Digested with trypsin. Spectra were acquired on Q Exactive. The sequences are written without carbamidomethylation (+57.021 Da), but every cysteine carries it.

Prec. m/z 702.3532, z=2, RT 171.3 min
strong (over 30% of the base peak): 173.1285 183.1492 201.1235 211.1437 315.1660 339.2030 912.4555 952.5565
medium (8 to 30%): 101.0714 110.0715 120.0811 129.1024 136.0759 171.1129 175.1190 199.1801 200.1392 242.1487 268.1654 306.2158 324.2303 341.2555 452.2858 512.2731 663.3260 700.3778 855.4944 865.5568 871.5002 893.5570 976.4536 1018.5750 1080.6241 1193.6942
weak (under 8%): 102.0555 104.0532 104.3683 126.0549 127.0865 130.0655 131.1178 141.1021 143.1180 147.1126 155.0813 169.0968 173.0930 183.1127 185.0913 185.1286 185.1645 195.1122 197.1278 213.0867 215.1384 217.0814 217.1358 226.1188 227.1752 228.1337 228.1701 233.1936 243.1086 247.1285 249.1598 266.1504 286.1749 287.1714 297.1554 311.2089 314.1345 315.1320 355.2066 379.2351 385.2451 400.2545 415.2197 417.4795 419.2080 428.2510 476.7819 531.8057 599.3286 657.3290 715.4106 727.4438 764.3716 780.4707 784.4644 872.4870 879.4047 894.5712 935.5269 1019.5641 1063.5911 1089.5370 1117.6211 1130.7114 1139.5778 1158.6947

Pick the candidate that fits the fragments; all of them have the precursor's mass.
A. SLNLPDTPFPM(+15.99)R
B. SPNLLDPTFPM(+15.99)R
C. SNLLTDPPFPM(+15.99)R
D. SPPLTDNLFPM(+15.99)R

The peptide is SLNLPDTPFPM(+15.99)R (A). The b and y ions that match come to 10 for A, 5 for B, 7 for C and 3 for D.

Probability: 99%
Ions assigned: 104.0532 Imm-M, 120.0811 Imm-F, 173.1285 a2+, 175.1190 y1+, 183.1127 b2-H2O+, 201.1235 b2+, 287.1714 a3+, 297.1554 b3-H2O+, 314.1345 internal-PDT, 315.1660 b3+, 355.2066 y3-CH4SO+, 400.2545 a4+, 419.2080 y3+, 428.2510 b4+, 599.3286 y5-CH4SO+, 663.3260 y5+, 700.3778 y6-CH4SO+, 764.3716 y6+, 879.4047 y7+, 912.4555 y8-CH4SO+, 976.4536 y8+, 1089.5370 y9+, 1139.5778 y10-CH4SO+
Probably mixed in: LPLQPAGPQTLLR [z=2] - 211.1437 b2+, 324.2303 b3+, 452.2858 b4+, 727.4438 y6+, 784.4644 y7+, 952.5565 y9+, 1193.6942 y11+